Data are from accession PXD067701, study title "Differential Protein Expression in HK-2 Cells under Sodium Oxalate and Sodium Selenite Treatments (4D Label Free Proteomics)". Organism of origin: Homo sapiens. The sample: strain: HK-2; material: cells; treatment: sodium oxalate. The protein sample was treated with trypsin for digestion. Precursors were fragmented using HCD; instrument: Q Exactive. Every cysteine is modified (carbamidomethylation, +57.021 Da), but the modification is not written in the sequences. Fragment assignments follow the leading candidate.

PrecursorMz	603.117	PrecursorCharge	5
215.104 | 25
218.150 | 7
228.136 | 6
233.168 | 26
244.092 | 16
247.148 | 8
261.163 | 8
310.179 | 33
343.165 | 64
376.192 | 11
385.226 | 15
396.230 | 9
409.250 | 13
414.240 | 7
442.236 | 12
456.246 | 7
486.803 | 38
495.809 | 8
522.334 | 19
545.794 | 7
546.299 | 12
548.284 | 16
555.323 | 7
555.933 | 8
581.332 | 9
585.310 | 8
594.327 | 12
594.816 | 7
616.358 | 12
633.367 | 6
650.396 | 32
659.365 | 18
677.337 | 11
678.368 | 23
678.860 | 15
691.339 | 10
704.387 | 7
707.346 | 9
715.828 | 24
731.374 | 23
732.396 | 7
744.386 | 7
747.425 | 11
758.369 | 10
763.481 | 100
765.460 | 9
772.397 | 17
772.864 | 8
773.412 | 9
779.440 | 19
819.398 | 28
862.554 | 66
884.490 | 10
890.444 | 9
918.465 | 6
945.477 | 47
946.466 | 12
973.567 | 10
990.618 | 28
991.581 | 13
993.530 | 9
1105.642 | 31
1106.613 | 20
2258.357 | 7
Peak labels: y2+ +AK at 218.15 | y7+ at 747.43 | y8+ +H at 884.49 | y12++ at 678.37 | b3+ +RLD at 385.23 | b4+ +Y at 548.28 | b5+ +E at 677.34 | b12++ at 715.83
Peptide call: RLDYESQTAHDNLLTEQIHSLSIEAK
Confidence: very likely
Modified residues: none
Elemental formula: C129H207N37O46
Calculated monoisotopic mass: 3010.4996 Da
Explained intensity: 11%
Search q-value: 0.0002
Species: Homo sapiens
Precursor neutral mass: 3010.549 Da